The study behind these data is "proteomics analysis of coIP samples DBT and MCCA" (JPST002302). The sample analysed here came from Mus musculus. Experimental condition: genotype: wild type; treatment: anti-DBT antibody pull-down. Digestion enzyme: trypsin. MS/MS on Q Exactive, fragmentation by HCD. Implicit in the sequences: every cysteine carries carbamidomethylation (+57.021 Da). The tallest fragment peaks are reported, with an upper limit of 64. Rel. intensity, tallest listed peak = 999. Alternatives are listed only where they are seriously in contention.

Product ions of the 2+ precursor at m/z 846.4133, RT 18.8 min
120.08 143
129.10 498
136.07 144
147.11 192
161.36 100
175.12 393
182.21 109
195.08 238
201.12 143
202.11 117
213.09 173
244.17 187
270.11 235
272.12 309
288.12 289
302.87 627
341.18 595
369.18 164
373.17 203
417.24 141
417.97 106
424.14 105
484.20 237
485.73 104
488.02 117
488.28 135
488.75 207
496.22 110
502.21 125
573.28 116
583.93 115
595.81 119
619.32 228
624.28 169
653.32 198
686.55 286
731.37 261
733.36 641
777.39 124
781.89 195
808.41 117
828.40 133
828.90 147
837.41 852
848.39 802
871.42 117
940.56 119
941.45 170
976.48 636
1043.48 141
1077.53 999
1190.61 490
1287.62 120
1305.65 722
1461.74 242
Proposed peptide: ETGVDLTKDNMALQ(deam)R (98%)
Molecular formula: C69H118N20O27S; Theoretical neutral mass: 1690.8196 Da; Intensity explained: 64%; Backbone bonds with an ion: 13 of 14; Protein: Stress-70 protein, mitochondrial (Hspa9, P38647); Species: Mus musculus; Measured neutral mass: 1690.812 Da
Annotation: 1077.53 [y9+], 837.41 [precursor-H2O++], 848.39 [y7+], 1305.65 [y11+], 733.36 [y6+], 976.48 [y8+], 1190.61 [y10+], 175.12 [y1+], 272.12 [internal GVD], 288.12 [b3+], 731.37 [y13++], 1461.74 [y13+], 484.20 [b5-H2O+], 270.11 [b3-H2O+], 619.32 [y5+], 488.75 [y8++], 373.17 [internal TGVD], 653.32 [y11++], 781.89 [y14++], 213.09 [b2-H2O+], 941.45 [b9-H2O+], 369.18 [b4-H2O+], 417.24 [y3+], 488.28 [y4+], 502.21 [b5+], 1287.62 [y11-H2O+], 595.81 [y10++]